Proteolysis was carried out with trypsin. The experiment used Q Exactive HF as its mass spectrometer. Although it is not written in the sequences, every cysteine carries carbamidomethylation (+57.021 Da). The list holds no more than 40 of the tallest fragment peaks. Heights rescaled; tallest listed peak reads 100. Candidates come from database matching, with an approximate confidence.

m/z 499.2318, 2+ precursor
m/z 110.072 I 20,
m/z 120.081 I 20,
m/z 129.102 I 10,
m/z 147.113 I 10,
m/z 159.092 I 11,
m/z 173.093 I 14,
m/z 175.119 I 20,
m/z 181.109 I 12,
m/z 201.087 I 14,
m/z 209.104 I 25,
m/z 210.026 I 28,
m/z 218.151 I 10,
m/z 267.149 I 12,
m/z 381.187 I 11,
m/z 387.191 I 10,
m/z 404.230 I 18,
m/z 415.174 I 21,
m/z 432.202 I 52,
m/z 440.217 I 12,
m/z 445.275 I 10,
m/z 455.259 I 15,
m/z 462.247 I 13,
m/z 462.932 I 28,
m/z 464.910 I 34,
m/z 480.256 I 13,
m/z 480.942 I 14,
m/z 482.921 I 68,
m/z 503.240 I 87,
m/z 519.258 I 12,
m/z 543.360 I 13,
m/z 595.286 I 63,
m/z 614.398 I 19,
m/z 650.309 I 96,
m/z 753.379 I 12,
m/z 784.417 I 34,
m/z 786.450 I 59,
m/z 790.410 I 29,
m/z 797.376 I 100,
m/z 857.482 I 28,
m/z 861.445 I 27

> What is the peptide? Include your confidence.
AEFFAPCR
ID confidence: very high, 99%

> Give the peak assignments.
175.119 (y(1) +R); 432.202 (y(3) +PC); 503.240 (y(4) +A); 650.309 (y(5) +F); 797.376 (y(6) +F); 201.087 (b(2) +AE); 415.174 (y(3)-17); 173.093 (a(2)); 120.081 (imm F)

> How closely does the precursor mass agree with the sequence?
The theoretical value, m/z 499.2316, yields a relative error of +0.3 ppm.

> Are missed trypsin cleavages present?
No, none.